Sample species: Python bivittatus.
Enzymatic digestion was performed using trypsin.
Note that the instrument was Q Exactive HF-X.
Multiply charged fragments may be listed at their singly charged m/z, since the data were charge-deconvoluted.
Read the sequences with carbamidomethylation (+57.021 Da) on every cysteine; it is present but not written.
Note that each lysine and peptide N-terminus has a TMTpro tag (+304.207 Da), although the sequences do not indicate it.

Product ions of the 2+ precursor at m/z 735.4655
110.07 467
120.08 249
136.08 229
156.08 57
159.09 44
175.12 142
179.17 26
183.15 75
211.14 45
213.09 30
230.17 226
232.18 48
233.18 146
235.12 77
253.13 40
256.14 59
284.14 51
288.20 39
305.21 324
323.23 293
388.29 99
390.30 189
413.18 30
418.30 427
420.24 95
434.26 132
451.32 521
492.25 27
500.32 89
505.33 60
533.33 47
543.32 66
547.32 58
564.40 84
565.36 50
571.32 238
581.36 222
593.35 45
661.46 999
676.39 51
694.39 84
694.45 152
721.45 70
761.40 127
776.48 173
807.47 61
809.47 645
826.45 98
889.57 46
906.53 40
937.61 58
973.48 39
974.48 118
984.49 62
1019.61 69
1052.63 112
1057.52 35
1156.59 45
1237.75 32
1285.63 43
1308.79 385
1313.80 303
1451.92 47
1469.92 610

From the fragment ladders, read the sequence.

In neutral form, the 2+ precursor at m/z 735.4655 has a mass of 1468.916 Da.

y-ion ladder, read starting at the C-terminus, from H2O plus a proton (19.018):
y1 451.32: +432.30 = K(+304.21)
y2 564.40: +113.08 = L/I
y3 661.46: +97.06 = P
y4 776.48: +115.02 = D
y5 889.57: +113.09 = L/I
y6 1052.63: +163.06 = Y
The whole peptide (MH+) lies 417.29 above the last y ion, matching L/I with the terminal +304.21

For the b series, read from the N-terminus and start from a proton (1.007):
b1 418.30: +417.29 = L/I with the terminal +304.21
b2 581.36: +163.06 = Y
b3 694.45: +113.09 = L/I
b4 809.47: +115.02 = D
b5 906.53: +97.06 = P
b6 1019.61: +113.08 = L/I
Last b ion to whole peptide (MH+, less water): 432.30 = K(+304.21)

Matched peptide: IYIDPLK. Calculated mass: 1468.915 Da. The ladders do not distinguish L from I.

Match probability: 0.99
Peak identities: imm Y (136.08) | int. PL-CO (183.15) | int. PL (211.14) | int. DP (213.09) | intact tag (305.21) | a1 (390.30) | b1 (418.30) | y1 (451.32) | y2 (564.40) | b2 (581.36) | y3 (661.46) | b3 (694.45) | y4 (776.48) | b4 (809.47) | y5 (889.57) | b5 (906.53) | b6 (1019.61) | y6 (1052.63) | precursor (1469.92)